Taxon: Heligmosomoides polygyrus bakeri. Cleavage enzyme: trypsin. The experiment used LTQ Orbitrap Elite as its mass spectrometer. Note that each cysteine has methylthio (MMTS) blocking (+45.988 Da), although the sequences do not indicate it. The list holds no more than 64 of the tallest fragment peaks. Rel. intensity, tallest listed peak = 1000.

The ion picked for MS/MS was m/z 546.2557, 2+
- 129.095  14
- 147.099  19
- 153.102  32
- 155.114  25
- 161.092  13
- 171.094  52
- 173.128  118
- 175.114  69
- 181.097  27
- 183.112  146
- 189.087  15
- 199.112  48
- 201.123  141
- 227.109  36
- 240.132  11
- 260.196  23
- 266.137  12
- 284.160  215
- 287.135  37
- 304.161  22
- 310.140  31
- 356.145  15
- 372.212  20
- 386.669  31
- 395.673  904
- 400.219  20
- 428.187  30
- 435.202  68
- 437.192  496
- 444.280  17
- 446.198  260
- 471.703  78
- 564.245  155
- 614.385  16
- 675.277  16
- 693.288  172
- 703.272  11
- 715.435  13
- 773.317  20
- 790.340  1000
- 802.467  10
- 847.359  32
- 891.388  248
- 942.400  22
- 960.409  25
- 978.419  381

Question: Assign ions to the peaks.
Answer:
y2 +ER	304.161
y3 +M	435.202
y4 +E	564.245
y5 +E	693.288
y6 +P	790.340
y6(2+)	395.673
y7 +T	891.388
y7(2+)	446.198
y8 +S	978.419
b2 +IS	201.123
y2-NH3	287.135
y5-H2O	675.277
y6-NH3	773.317
y6-H2O(2+)	386.669
y7-H2O(2+)	437.192
y8-H2O	960.409
b2-H2O	183.112
b3-H2O	284.160
a2	173.128
int(ST-CO)	161.092
int(ST)	189.087
int(PEE)	356.145

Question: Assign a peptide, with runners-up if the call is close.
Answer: {"ISTPEEMER": 0.99}

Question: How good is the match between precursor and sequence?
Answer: The mass error is +0.3 ppm, as the calculated m/z is 546.2555.

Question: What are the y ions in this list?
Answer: y2, y3, y4, y5, y6, y7 and y8.

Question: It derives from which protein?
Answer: F-BAR domain-containing protein (HPBE_LOCUS9834, A0A3P7ZEG5), residues 216 to 224.

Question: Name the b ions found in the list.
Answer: b2.